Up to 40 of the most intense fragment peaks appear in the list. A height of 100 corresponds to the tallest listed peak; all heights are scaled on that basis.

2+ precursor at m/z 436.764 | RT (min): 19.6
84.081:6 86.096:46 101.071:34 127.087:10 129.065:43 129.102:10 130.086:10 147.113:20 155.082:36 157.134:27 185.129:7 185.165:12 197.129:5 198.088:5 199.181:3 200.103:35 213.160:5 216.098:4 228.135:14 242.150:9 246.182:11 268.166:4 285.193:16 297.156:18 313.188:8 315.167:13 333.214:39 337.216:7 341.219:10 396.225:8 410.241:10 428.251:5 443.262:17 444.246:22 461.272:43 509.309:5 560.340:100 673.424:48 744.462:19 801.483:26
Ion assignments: 147.113 (y1); 246.182 (y2); 333.214 (y3); 461.272 (y4); 560.340 (y5); 673.424 (y6); 337.216 (y6++); 744.462 (y7); 801.483 (y8); 129.065 (b2); 200.103 (b3); 313.188 (b4); 129.102 (y1-H2O); 130.086 (y1-NH3); 443.262 (y4-H2O); 444.246 (y4-NH3); 101.071 (a2); 285.193 (a4); 428.251 (precursor-NH3++); 157.134 (internal AL-CO); 185.129 (internal AL); 185.165 (internal LV-CO); 198.088 (internal QS-H2O); 213.160 (internal LV); 216.098 (internal QS); 228.135 (internal VQ); 242.150 (internal GAL); 297.156 (internal VQS-H2O); 315.167 (internal VQS); 341.219 (internal LVQ); 84.081 (immonium K-NH3); 86.096 (immonium L/I)
Peptide matches:
#1 AGALVQSVK (confidence 99%)
Elemental formula: C38H69N11O12
Intensity explained: 90%
Neutral mass: 871.513 Da
Order taken from the database: none

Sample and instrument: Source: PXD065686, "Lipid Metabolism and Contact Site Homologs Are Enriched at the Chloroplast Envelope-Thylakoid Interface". The biological source of the sample is Lathyrus oleraceus. Sample conditions: material: chloroplast membrane fraction; extract: sucrose gradient membrane fraction, in-gel tryptic digest. Enzyme used for proteolysis: trypsin. The experiment used Orbitrap Eclipse as its mass spectrometer.